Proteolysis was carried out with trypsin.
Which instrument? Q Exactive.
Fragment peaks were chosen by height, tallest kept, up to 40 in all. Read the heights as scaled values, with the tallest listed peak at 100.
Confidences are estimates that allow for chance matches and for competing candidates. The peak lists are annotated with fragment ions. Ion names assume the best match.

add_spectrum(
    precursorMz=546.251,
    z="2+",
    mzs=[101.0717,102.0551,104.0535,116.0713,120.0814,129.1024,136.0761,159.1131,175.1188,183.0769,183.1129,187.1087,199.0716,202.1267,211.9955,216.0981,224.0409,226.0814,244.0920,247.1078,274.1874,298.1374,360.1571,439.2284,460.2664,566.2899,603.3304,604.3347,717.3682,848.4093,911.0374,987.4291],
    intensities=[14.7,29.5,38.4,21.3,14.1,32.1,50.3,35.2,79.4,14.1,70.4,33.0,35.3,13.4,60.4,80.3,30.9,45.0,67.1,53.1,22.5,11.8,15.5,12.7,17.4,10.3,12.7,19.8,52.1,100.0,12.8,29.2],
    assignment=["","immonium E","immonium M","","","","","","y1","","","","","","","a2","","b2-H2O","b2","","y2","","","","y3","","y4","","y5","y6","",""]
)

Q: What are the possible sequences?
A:
* NEMNE[Methyl]WVR: 0.90

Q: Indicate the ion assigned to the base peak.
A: m/z 848.4093 is y6: the last 6 residues (MNEWVR), charge 1+.